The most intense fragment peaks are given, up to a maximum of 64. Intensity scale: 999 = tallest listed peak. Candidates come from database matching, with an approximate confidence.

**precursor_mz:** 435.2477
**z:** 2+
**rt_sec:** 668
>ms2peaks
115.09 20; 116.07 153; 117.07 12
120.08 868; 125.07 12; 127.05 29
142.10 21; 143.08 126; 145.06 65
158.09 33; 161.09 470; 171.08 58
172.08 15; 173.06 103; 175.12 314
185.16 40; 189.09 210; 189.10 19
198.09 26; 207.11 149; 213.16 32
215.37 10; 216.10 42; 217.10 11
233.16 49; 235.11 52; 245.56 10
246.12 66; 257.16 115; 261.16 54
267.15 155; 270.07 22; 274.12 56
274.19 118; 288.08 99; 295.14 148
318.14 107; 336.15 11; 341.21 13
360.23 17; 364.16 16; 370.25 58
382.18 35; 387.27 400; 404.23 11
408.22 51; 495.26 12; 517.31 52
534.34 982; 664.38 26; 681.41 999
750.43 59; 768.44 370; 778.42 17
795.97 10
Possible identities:
  TSFFLVR | confident
Calculated monoisotopic mass: 868.4807 Da; Matched intensity: 87%; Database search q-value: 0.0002; Observed mass: 868.481 Da
Labelled peaks: 120.08 = Imm-F | 158.09 = y1-NH3 | 161.09 = a2 | 171.08 = b2-H2O | 175.12 = y1 | 185.16 = LV-CO internal | 189.09 = b2 | 207.11 = SF-CO internal | 213.16 = LV internal | 217.10 = SF-H2O internal | 233.16 = FL-CO internal | 235.11 = SF internal | 257.16 = y2-NH3 | 261.16 = FL internal | 267.15 = FF-CO internal | 274.19 = y2 | 295.14 = FF internal | 318.14 = b3-H2O | 336.15 = b3 | 341.21 = y5++ | 360.23 = FLV internal | 364.16 = SFF-H2O internal | 370.25 = y3-NH3 | 382.18 = SFF internal | 387.27 = y3 | 408.22 = FFL internal | 495.26 = SFFL internal | 517.31 = y4-NH3 | 534.34 = y4 | 664.38 = y5-NH3 | 681.41 = y5 | 750.43 = y6-H2O | 768.44 = y6

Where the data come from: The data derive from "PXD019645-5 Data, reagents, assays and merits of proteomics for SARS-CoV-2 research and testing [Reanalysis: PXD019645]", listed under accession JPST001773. Proteins were proteolysed with trypsin. The peptides were measured on Orbitrap Fusion Lumos.